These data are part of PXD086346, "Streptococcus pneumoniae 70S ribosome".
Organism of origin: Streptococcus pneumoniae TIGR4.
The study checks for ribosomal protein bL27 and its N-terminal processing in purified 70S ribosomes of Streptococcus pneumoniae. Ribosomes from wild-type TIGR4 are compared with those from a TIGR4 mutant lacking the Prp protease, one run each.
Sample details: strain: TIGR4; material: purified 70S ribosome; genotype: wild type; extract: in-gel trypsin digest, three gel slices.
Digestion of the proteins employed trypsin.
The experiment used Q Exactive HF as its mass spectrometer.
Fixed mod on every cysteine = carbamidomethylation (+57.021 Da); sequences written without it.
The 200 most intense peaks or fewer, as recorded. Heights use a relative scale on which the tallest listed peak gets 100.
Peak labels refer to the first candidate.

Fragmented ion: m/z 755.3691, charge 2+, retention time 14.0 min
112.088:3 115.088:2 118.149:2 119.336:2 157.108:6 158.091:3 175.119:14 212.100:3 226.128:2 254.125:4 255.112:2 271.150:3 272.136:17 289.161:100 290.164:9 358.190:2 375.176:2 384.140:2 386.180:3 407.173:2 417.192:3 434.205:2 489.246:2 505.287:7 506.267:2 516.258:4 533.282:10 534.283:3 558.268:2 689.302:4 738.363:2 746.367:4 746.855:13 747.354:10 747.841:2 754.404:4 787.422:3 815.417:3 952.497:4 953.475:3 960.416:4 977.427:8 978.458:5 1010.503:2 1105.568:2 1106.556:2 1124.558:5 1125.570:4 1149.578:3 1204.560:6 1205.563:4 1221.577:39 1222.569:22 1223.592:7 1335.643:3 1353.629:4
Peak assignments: 175.119 = y1 +R | 289.161 = y2 +N | 558.268 = y5 +GPN[Deamidated] | 1353.629 = y12 | 271.150 = b2 +RN | 533.282 = b4 +YV | 815.417 = b7 +PGQ | 1106.556 = b10 +HGP | 1221.577 = b11 +N[Deamidated] | 157.108 = y1-H2O | 158.091 = y1-NH3 | 272.136 = y2-NH3 | 386.180 = y3-H2O | 960.416 = y9-NH3 | 254.125 = b2-NH3 | 417.192 = b3-NH3 | 516.258 = b4-NH3 | 1204.560 = b11-NH3 | 505.287 = a4 | 787.422 = a7 | 746.367 = parent-H2O++ | 746.855 = parent-NH3++ | 112.088 = Imm-R-NH3 | 290.164 = y2 13C | 534.283 = b4 13C | 747.354 = parent-NH3++ 13C | 1205.563 = b11-NH3 13C
Top hit: RNYVPGQHGPN[Deamidated]NR, probability 99%
Formula: C63H96N24O20
Theoretical neutral mass: 1508.7233 Da
Error: +0.2 ppm
Explained intensity: 73%
Cleavages seen: 8 of 12
From protein: Small ribosomal subunit protein uS4 (rpsD, P66565)
Protein positions: 29-41
Precursor neutral mass: 1508.724 Da